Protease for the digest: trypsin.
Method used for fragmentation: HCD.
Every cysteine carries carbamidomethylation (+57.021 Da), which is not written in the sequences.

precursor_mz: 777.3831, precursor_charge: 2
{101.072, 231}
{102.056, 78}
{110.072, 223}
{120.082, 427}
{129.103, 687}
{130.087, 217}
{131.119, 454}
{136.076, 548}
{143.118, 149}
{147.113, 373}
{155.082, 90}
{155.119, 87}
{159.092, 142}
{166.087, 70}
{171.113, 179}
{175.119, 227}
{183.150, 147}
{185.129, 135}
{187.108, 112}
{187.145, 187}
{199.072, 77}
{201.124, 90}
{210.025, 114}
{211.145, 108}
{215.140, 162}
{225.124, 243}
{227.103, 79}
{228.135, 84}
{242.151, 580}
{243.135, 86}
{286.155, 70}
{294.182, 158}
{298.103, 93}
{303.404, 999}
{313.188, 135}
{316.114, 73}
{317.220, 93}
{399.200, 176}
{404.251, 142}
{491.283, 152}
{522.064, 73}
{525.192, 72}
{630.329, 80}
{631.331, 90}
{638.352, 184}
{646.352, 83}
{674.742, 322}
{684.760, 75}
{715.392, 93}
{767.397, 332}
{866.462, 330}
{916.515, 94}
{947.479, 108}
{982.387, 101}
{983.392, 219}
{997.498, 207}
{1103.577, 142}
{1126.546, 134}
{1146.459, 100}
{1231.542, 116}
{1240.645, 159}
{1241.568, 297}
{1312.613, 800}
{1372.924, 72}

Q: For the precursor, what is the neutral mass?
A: Result 1552.752 Da; calc: (m/z − 1.00728) × 2.

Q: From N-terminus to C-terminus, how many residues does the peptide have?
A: Length: 14 residues.

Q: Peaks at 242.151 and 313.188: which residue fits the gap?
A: The gap equals 71.037 and corresponds to alanine (A), which has a residue mass of 71.037.

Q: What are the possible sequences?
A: IQADEMVEFSSGLK 0.99

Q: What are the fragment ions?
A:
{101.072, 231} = immonium Q
{102.056, 78} = immonium E
{110.072, 223} = ?
{120.082, 427} = immonium F
{129.103, 687} = y1-H2O+
{130.087, 217} = y1-NH3+
{131.119, 454} = ?
{136.076, 548} = ?
{143.118, 149} = ?
{147.113, 373} = y1+
{155.082, 90} = ?
{155.119, 87} = ?
{159.092, 142} = ?
{166.087, 70} = ?
{171.113, 179} = ?
{175.119, 227} = ?
{183.150, 147} = ?
{185.129, 135} = ?
{187.108, 112} = ?
{187.145, 187} = ?
{199.072, 77} = ?
{201.124, 90} = ?
{210.025, 114} = ?
{211.145, 108} = ?
{215.140, 162} = ?
{225.124, 243} = b2-NH3+
{227.103, 79} = ?
{228.135, 84} = ?
{242.151, 580} = b2+
{243.135, 86} = ?
{286.155, 70} = ?
{294.182, 158} = ?
{298.103, 93} = internal ADE-H2O
{303.404, 999} = ?
{313.188, 135} = b3+
{316.114, 73} = internal ADE
{317.220, 93} = y3+
{399.200, 176} = ?
{404.251, 142} = y4+
{491.283, 152} = y5+
{522.064, 73} = ?
{525.192, 72} = ?
{630.329, 80} = ?
{631.331, 90} = ?
{638.352, 184} = y6+
{646.352, 83} = ?
{674.742, 322} = ?
{684.760, 75} = ?
{715.392, 93} = ?
{767.397, 332} = y7+
{866.462, 330} = y8+
{916.515, 94} = ?
{947.479, 108} = ?
{982.387, 101} = ?
{983.392, 219} = ?
{997.498, 207} = y9+
{1103.577, 142} = ?
{1126.546, 134} = y10+
{1146.459, 100} = ?
{1231.542, 116} = ?
{1240.645, 159} = ?
{1241.568, 297} = y11+
{1312.613, 800} = y12+
{1372.924, 72} = ?

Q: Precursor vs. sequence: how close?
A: Referenced to the computed m/z of 777.3794, the error is +4.7 ppm.

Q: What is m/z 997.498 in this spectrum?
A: mz=997.498; ion=y9+; description=the last 9 residues (MVEFSSGLK), charge 1+

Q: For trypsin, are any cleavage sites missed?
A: Missed sites: 0.

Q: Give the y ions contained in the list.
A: y1, y3, y4, y5, y6, y7, y8, y9, y10, y11 and y12.